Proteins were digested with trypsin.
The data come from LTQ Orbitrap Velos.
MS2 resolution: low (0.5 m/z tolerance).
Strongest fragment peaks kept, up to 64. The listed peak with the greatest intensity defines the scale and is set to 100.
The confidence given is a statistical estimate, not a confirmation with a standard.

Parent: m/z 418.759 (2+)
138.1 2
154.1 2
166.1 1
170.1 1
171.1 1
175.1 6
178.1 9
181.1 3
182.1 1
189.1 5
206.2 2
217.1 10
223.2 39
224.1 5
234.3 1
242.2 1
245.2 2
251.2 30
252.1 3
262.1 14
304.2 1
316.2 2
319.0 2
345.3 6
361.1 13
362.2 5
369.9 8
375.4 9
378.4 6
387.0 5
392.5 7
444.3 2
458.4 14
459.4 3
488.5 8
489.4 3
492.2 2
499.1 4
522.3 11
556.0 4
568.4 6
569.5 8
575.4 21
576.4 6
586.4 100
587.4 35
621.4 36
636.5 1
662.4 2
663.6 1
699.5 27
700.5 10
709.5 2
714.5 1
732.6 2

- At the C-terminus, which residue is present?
  Arginine, written R.

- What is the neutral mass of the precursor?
  The value is 835.503 Da, the product of (m/z − 1.00728) and 2.

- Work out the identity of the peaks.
  - 175.1: y1 +R
- 345.3: y3 +AV
- 458.4: y4 +L
- 586.4: y5 +Q
- 699.5: y6 +I
- 251.2: b2 +HI
- 492.2: b4 +QL
- 662.4: b6 +AV
- 568.4: y5-H2O
- 223.2: a2
- 459.4: y4 13C
- 587.4: y5 13C
- 663.6: b6 13C
- 700.5: y6 13C

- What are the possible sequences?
  1) HIQLAVR | 85%
2) other | 15%

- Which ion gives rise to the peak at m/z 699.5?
  It is y6 at m/z 699.5: the last 6 residues (IQLAVR), charge 1+.